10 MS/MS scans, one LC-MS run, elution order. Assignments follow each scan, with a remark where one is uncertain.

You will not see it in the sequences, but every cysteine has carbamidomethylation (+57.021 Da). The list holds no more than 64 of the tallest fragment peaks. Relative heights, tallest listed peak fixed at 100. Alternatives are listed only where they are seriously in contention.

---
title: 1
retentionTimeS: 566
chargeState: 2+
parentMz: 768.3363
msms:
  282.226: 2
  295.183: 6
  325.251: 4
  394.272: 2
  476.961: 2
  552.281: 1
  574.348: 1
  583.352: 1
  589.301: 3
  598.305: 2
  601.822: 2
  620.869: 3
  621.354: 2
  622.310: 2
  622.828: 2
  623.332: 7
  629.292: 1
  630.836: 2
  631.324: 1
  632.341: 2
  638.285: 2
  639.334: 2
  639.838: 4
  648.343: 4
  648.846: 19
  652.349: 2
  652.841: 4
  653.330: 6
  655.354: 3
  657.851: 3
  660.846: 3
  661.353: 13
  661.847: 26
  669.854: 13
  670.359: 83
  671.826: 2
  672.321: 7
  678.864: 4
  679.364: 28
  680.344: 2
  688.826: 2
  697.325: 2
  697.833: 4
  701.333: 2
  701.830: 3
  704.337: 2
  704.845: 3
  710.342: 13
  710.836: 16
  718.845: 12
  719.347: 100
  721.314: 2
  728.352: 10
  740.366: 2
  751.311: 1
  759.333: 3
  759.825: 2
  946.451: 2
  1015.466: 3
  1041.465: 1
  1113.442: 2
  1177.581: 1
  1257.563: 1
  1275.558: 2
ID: R[Label:13C(6)]R[Label:13C(6)]S[Phospho]HS[Phospho]STQENR[Label:13C(6)], probability 90% / R[Label:13C(6)]R[Label:13C(6)]S[Phospho]HSS[Phospho]TQENR[Label:13C(6)], probability 10%
Mass error: +2.8 ppm | Bond coverage: 5 of 10 | Residues the ladder does not order: S3-S5, Q8-E9, N10-R11
Marked peaks for the first candidate: 295.183 y2; 325.251 b2; 394.272 b3-98; 552.281 y4; 638.285 y10-98^2+; 653.330 y5; 719.347 parent-98^2+; 740.366 y6; 759.333 parent-18^2+; 759.825 parent-17^2+; 946.451 y8-98; 1113.442 y9-98; 1257.563 b10-98; 1275.558 y10-98

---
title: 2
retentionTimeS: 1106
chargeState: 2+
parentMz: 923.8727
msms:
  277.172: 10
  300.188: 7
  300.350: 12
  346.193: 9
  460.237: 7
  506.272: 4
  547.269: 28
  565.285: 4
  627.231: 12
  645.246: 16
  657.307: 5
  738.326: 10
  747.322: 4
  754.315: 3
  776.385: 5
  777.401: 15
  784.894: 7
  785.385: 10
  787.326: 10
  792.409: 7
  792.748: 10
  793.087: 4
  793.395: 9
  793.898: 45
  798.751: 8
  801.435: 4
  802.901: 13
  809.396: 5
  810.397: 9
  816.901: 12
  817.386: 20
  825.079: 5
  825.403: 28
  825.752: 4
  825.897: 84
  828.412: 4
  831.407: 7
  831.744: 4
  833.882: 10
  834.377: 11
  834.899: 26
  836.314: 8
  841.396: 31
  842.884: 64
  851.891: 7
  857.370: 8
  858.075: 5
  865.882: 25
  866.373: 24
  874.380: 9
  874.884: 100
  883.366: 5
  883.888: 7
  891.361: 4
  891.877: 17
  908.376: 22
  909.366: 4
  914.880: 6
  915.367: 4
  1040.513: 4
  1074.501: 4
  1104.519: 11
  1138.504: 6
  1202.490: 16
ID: R[Label:13C(6)]NS[Phospho]NSPPS[Phospho]PSSM[Oxidation]NQR[Label:13C(6)], probability 70% / R[Label:13C(6)]NSNS[Phospho]PPS[Phospho]PSSM[Oxidation]NQR[Label:13C(6)], probability 10%
Marked peaks for the first candidate: 277.172 b2; 346.193 b3-98; 460.237 b4-98; 547.269 b5-98; 627.231 b5-18; 645.246 b5; 657.307 y5; 777.401 y7-64; 841.396 y7; 874.884 parent-98^2+; 891.877 parent-64^2+; 908.376 b8-98; 915.367 parent-17^2+; 1104.519 y10-98; 1138.504 y10-64; 1202.490 y10

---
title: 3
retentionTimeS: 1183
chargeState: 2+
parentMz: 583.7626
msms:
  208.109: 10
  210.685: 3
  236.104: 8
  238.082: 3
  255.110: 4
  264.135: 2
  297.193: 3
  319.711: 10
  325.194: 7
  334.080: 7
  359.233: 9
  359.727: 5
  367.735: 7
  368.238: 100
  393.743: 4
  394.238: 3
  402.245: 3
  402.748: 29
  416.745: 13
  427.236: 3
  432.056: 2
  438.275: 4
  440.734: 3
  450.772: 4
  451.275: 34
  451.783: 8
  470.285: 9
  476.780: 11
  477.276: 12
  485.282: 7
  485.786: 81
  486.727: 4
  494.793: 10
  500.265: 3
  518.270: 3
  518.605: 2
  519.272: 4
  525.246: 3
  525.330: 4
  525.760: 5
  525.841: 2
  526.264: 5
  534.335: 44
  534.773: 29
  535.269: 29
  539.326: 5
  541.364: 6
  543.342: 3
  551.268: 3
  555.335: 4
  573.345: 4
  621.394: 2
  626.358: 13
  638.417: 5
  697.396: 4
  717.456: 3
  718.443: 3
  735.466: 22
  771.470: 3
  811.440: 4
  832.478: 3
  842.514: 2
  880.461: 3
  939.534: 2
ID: TSS[Phospho]NASTISGR[Label:13C(6)], probability 75% / TS[Phospho]SNASTISGR[Label:13C(6)], probability 10% / T[Phospho]SSNASTISGR[Label:13C(6)], probability 5%
Marked peaks for the first candidate: 325.194 y3; 438.275 y4; 440.734 y9-98^2+; 534.773 parent-98^2+; 539.326 y5; 626.358 y6; 697.396 y7; 811.440 y8; 880.461 y9-98

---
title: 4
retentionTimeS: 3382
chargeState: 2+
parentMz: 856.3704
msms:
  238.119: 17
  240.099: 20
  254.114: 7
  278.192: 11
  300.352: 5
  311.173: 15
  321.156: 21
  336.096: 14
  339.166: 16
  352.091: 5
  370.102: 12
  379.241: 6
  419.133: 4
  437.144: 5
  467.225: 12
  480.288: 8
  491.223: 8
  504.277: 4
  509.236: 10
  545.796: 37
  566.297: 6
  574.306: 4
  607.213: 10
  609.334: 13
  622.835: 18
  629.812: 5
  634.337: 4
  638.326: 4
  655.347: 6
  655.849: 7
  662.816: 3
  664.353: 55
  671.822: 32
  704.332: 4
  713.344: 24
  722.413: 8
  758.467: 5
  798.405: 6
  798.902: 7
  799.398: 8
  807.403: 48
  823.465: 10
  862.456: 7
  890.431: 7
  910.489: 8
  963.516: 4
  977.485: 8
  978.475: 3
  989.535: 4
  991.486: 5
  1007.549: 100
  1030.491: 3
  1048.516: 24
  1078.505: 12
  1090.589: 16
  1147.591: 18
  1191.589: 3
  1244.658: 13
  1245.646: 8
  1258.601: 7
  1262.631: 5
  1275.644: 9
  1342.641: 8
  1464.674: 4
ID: STT[Phospho]PGT[Phospho]PSTIETTPR[Label:13C(6)], probability 65% / S[Phospho]TTPGT[Phospho]PSTIETTPR[Label:13C(6)], probability 25%
Marked peaks for the first candidate: 278.192 y2; 336.096 internal T[Phospho]PG; 352.091 b3-18; 370.102 b3; 379.241 y3; 437.144 internal TT[Phospho]PG; 480.288 y4; 504.277 y9^2+; 545.796 y10-98^2+; 574.306 y11-98^2+; 607.213 b6-98; 609.334 y5; 622.835 y12-98^2+; 662.816 y12-18^2+; 671.822 y12^2+; 713.344 y13-98^2+; 722.413 y6; 823.465 y7; 910.489 y8; 989.535 y9-18; 1007.549 y9; 1090.589 y10-98; 1244.658 y12-98; 1342.641 y12

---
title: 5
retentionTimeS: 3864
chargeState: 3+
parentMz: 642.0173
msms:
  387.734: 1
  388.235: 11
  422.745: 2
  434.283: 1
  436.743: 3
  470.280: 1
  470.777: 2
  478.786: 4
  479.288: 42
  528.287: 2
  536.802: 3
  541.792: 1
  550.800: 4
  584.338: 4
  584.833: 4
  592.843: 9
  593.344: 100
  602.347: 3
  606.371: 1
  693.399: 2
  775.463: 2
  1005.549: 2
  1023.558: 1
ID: no confident match

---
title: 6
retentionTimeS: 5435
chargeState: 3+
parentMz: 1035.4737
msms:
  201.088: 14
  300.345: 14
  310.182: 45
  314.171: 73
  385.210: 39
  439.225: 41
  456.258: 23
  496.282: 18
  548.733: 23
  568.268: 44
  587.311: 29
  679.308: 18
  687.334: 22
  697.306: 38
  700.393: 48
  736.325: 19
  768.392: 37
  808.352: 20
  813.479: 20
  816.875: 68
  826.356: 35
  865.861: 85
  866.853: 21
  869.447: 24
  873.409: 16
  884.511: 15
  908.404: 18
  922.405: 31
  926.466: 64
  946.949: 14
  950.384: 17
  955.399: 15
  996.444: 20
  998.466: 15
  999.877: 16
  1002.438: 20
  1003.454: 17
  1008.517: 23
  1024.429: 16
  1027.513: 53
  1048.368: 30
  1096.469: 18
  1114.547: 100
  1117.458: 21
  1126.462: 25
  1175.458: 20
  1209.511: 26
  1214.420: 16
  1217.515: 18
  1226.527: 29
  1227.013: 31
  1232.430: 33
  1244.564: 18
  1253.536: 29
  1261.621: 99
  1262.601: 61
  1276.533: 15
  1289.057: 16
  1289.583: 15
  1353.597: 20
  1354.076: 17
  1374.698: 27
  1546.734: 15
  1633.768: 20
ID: SLGHS[Phospho]R[Label:13C(6)]GEADLFDSGDIFSTGTGSQSVER[Label:13C(6)], probability 55% / S[Phospho]LGHSR[Label:13C(6)]GEADLFDSGDIFSTGTGSQSVER[Label:13C(6)], probability 30%
Marked peaks for the first candidate: 201.088 internal EA; 310.182 y2; 496.282 y4; 548.733 b10^2+; 687.334 b13-98^2+; 736.325 b13^2+; 768.392 y7; 808.352 b15^2+; 816.875 b16-98^2+; 865.861 b16^2+; 869.447 y8; 873.409 b17-98^2+; 922.405 b17^2+; 926.466 y9; 946.949 b18-98^2+; 998.466 b10-98; 1027.513 y10; 1096.469 b10; 1114.547 y11; 1244.564 y12-17; 1261.621 y12; 1374.698 y13; 1546.734 y15; 1633.768 y16

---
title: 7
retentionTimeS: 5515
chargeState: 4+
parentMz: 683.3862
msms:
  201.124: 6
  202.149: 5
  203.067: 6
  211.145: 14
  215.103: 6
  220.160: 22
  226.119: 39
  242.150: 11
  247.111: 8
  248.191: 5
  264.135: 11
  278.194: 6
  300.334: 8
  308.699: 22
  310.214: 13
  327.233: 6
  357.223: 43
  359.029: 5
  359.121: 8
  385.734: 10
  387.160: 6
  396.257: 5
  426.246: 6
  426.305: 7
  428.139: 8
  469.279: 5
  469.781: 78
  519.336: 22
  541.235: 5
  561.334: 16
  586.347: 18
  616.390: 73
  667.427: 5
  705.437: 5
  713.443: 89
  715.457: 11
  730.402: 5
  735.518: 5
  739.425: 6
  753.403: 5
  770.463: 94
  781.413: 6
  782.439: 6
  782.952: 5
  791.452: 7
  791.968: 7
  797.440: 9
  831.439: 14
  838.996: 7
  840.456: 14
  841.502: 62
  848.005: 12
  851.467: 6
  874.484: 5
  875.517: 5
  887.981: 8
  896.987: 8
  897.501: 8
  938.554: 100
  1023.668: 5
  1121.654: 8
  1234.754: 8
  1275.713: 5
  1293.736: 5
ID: SK[Label:2H(4)]S[Phospho]PPK[Label:2H(4)]VPIVIQDDSLPAGPPPQIR[Label:13C(6)], probability 95%
Mass error: +3.4 ppm | Bond coverage: 13 of 24 | Residues the ladder does not order: S1-K2, P4-V10, Q12-D13, D14-S15, P22-I24
Marked peaks: 201.124 internal SL; 202.149 b2-18; 203.067 internal DS; 211.145 internal PI; 220.160 b2; 226.119 internal PQ; 242.150 b5-98^2+; 308.699 y5^2+; 310.214 internal VPI; 327.233 internal PPK[Label:2H(4)]; 357.223 y6^2+; 359.121 internal QDD; 385.734 y7^2+; 387.160 b3; 426.305 internal PPK[Label:2H(4)]V; 469.781 y9^2+; 519.336 y4; 561.334 b10^2+; 616.390 y5; 713.443 y6; 739.425 b13^2+; 770.463 y7; 791.452 b15-98^2+; 831.439 b15-18^2+; 840.456 b15^2+; 841.502 y8; 848.005 b16-98^2+; 887.981 b16-18^2+; 896.987 b16^2+; 938.554 y9; 1121.654 b10; 1234.754 b11; 1275.713 b24^2+

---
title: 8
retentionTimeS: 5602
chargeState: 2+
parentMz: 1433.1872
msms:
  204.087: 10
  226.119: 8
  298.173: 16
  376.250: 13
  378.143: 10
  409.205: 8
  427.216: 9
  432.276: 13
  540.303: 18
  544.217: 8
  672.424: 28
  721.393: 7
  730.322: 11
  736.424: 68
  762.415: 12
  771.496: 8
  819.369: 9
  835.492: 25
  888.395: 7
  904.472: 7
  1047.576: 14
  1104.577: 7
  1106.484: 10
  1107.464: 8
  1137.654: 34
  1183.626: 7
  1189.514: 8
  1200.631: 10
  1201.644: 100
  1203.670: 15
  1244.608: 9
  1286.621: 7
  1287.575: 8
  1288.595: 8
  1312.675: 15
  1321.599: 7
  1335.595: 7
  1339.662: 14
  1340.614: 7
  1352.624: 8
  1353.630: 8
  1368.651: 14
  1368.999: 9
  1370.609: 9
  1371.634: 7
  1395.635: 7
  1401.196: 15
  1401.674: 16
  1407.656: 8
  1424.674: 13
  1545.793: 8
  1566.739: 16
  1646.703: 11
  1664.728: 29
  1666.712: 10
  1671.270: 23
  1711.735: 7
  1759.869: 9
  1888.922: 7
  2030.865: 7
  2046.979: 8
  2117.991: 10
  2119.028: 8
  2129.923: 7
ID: VPT[Phospho]PSSVASAETNSQQPGPDVPVLEM[Oxidation]K[Label:2H(4)], probability 98%
Mass error: +5.1 ppm | Bond coverage: 13 of 26 | Residues the ladder does not order: V1-T3, P4-V7, S9-A10, T12-Q16, P19-D20, P22-V23, M26-K27
Marked peaks: 226.119 internal QP; 298.173 y2; 378.143 b3; 409.205 y3-18; 427.216 y3; 540.303 y4; 544.217 b5-18; 672.424 y6-64; 721.393 b8-98; 730.322 b7-18; 736.424 y6; 771.496 y7-64; 819.369 b8; 835.492 y7; 888.395 b9-18; 1047.576 y9; 1104.577 y10; 1106.484 b11; 1183.626 y11-18; 1189.514 b12-18; 1201.644 y11; 1244.608 y24^2+; 1312.675 y12-17; 1424.674 parent-17^2+; 1566.739 b16-98; 1646.703 b16-18; 1664.728 b16; 1759.869 y16; 1888.922 y17; 2030.865 b20; 2046.979 y19; 2117.991 y20; 2129.923 b21

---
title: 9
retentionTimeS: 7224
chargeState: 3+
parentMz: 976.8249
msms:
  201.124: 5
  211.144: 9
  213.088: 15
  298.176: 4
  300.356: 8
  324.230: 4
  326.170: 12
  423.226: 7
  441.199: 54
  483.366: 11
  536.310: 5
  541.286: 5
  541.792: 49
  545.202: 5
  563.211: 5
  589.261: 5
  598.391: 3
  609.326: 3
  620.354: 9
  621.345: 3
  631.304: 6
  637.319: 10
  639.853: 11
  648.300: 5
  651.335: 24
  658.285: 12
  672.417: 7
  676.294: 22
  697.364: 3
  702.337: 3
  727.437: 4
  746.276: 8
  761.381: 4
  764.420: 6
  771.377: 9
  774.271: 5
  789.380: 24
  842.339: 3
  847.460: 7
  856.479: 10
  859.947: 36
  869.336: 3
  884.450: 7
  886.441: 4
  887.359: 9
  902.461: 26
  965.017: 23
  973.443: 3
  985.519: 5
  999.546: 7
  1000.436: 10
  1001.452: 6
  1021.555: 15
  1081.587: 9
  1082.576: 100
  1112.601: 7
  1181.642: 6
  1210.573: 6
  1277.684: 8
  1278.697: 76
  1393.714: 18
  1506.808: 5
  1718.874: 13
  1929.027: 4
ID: LSADS[Phospho]GYIIPLPDIDPVPEEEDLGK[Label:2H(4)]R[Label:13C(6)], probability 95% / LS[Phospho]ADSGYIIPLPDIDPVPEEEDLGK[Label:2H(4)]R[Label:13C(6)], probability 5%
Mass error: +2.7 ppm | Bond coverage: 16 of 25 | Residues the ladder does not order: L1-S2, D4-Y7, P10-L11, P12-D13, L23-R26
Marked peaks for the first candidate: 201.124 b2; 211.144 internal IP; 213.088 internal PD; 324.230 internal IIP; 326.170 internal LPD; 423.226 internal PLPD; 441.199 internal PDID; 483.366 y4; 536.310 internal PLPDI; 541.792 y9^2+; 598.391 y5; 637.319 internal PDIDPV; 639.853 y11^2+; 651.335 internal PLPDID; 676.294 b7-98; 697.364 y12^2+; 727.437 y6; 746.276 a7; 774.271 b7; 789.380 b8-98; 856.479 y7; 859.947 y15^2+; 869.336 b8-18; 886.441 y23^3+; 887.359 b8; 902.461 b9-98; 965.017 y17^2+; 985.519 y8; 1000.436 b9; 1021.555 y18^2+; 1082.576 y9; 1112.601 b11-98; 1181.642 y10; 1210.573 b11; 1278.697 y11; 1393.714 y12; 1506.808 y13; 1718.874 y15; 1929.027 y17

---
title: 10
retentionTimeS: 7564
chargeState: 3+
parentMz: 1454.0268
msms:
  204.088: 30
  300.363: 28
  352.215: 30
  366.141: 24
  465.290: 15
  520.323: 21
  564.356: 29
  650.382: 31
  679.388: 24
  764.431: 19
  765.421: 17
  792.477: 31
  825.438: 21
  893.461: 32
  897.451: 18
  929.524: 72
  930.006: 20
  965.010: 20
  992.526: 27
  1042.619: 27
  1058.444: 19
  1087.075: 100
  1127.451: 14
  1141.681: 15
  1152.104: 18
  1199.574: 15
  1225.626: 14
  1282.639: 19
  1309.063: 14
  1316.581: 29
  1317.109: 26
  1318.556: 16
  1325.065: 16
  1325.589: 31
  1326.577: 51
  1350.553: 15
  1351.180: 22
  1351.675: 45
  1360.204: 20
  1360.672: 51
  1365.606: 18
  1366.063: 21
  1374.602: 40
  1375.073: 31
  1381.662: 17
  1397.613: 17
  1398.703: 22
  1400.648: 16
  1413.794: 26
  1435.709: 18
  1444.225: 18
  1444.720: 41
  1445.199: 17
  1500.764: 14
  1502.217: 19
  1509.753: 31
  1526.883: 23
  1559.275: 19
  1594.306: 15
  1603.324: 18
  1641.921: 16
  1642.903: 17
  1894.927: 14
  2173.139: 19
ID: ISEQNDADNASVLS[Phospho]VSSNFEPFATDDLGNTVIHLDQALAR[Label:13C(6)], probability 35% / ISEQNDADNASVLSVS[Phospho]SNFEPFATDDLGNTVIHLDQALAR[Label:13C(6)], probability 30% / ISEQNDADNASVLSVSS[Phospho]NFEPFATDDLGNTVIHLDQALAR[Label:13C(6)], probability 25%
Marked peaks for the first candidate: 564.356 y5; 679.388 y6; 792.477 y7; 929.524 y8; 965.010 y18^2+; 1042.619 y9; 1058.444 b10; 1087.075 y20^2+; 1127.451 b11-18; 1141.681 y10; 1360.672 y25-17^2+; 1413.794 y13; 1502.217 y27^2+; 1509.753 y28-98^2+; 1526.883 y14; 1559.275 y29-98^2+; 1641.921 y15; 1894.927 y35^2+; 2173.139 y20

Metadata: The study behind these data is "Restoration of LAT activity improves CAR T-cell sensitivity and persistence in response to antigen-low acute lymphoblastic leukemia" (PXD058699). Species: Homo sapiens. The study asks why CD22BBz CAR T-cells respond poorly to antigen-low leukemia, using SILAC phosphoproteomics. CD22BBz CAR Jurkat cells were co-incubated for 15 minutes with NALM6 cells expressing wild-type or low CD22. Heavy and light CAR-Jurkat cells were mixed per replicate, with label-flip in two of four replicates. The digest was prepared with trypsin. Instrument = Q Exactive HF-X; fragmentation = HCD.